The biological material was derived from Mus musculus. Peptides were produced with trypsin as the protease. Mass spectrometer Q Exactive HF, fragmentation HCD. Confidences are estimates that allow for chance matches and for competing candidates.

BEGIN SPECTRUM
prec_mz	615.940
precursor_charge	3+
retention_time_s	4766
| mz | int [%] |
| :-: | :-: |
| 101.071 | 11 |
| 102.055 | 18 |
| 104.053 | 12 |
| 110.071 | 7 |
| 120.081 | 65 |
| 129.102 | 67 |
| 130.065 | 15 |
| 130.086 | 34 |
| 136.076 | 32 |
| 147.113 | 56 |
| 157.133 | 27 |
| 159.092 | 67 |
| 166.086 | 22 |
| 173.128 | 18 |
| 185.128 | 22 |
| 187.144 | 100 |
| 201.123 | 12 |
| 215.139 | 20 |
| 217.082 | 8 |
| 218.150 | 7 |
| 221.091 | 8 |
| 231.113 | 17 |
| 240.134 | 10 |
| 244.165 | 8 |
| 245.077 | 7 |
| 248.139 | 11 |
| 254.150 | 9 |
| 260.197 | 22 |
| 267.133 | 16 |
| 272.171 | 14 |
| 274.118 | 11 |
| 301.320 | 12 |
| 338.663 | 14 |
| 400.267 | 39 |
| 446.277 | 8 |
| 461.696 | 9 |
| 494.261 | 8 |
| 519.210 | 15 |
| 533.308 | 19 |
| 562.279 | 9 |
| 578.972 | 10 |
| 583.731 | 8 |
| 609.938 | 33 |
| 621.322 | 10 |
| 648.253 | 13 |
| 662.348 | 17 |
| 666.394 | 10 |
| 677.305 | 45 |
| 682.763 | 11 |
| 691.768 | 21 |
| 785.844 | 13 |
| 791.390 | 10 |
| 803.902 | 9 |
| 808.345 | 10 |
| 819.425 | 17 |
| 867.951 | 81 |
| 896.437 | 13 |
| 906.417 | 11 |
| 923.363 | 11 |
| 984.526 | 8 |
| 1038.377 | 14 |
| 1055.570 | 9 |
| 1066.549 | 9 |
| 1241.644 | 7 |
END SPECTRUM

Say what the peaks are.
m/z 101.071: a1
m/z 102.055: immonium E
m/z 104.053: immonium M
m/z 120.081: immonium F
m/z 129.102: y1-H2O
m/z 130.086: y1-NH3
m/z 147.113: y1
m/z 159.092: immonium W
m/z 217.082: internal ES
m/z 245.077: internal DE
m/z 248.139: a2
m/z 260.197: y2
m/z 274.118: internal SW
m/z 338.663: b5-H2O 2+
m/z 446.277: y3
m/z 461.696: b7-H2O 2+
m/z 519.210: b8-H2O 2+
m/z 533.308: y4
m/z 562.279: b4-NH3
m/z 583.731: b9-H2O 2+
m/z 609.938: prec-H2O 3+
m/z 648.253: b10-H2O 2+
m/z 662.348: y5
m/z 677.305: b5-NH3
m/z 691.768: b11-H2O 2+
m/z 785.844: y12 2+
m/z 791.390: y6
m/z 808.345: b6-NH3
m/z 906.417: y7
m/z 923.363: b7-NH3

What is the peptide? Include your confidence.
1. QFFRDMDDEESWIK	near certain

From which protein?
Spectrin alpha chain, non-erythrocytic 1 (Sptan1, P16546), residues 1768 to 1781.

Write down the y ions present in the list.
y1, y2, y3, y4, y5, y6, y7 and y12.

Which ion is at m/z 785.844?
The peak at m/z 785.844 is y12 2+: the last 12 residues (FRDMDDEESWIK), charge 2+.